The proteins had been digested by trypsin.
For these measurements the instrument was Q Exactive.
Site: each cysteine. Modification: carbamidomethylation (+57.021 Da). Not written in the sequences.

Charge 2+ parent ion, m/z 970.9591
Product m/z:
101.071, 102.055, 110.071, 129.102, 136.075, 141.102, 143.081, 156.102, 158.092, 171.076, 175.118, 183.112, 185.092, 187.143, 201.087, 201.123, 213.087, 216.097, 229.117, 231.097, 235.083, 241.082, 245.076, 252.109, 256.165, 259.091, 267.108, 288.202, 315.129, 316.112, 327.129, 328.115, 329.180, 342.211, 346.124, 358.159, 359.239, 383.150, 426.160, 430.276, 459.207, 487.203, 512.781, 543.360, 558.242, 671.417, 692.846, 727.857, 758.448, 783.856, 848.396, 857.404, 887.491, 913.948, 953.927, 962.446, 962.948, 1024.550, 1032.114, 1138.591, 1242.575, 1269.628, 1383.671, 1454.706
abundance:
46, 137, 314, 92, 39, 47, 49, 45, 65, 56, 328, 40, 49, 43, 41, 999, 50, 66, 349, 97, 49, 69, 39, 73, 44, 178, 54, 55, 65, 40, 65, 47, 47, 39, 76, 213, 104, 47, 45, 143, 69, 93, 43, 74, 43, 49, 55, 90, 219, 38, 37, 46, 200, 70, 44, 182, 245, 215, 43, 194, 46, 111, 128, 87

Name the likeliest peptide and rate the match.
DIEEANMNHESQLAALR
Est. probability: 99%

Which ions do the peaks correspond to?
201.123: a2; 229.117: b2; 175.118: y1; 110.071: immonium H; 962.948: precursor-NH3++ iso1; 758.448: y7; 1024.550: y9; 358.159: b3; 887.491: y8; 1138.591: y10; 962.446: precursor-NH3++; 259.091: int EE; 430.276: y4; 102.055: immonium E; 1383.671: y12; 1269.628: y11; 359.239: y3; 231.097: int EE-CO; 487.203: b4; 727.857: y13++; 1454.706: y13; 543.360: y5; 252.109: int NH; 459.207: a4; 241.082: int EE-H2O; 216.097: int SQ; 315.129: int EAN; 158.092: y1-NH3; 288.202: y2; 267.108: int HE; 143.081: int AA; 671.417: y6; 329.180: int SQL; 383.150: int MNH; 101.071: immonium Q; 256.165: int LAA; 512.781: y9++; 558.242: b5; 201.087: int EA; 342.211: y3-NH3; 783.856: y14-NH3++; 848.396: y15-NH3++